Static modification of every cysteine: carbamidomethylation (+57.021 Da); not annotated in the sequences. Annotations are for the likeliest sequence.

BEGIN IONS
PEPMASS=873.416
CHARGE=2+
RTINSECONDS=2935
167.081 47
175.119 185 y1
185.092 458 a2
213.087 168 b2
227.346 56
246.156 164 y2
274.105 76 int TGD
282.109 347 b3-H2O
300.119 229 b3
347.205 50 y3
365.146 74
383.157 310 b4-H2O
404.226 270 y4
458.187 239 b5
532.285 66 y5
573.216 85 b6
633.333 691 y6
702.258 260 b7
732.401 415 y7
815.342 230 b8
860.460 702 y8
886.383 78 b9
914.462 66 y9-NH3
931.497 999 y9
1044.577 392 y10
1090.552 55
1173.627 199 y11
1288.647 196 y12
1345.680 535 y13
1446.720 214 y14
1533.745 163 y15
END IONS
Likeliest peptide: DPSTGDELAQVTQGTAR [0.99]
Molecular formula: C70H116N22O30 | Calculated monoisotopic mass: 1744.8228 Da | Explained intensity: 97% | Backbone bonds with an ion: 15 of 16 | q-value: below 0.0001 | Precursor neutral mass: 1744.817 Da | Residues whose order the peaks leave open: D1-P2

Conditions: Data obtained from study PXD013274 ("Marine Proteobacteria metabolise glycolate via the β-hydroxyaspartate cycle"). Sample from Paracoccus denitrificans PD1222. Recorded for this sample: strain: PD1222; material: cells; time: mid-exponential phase; extract: SDS lysate, tryptic peptides (SP3). The peptides come from proteins digested with trypsin. Data were collected on Q Exactive.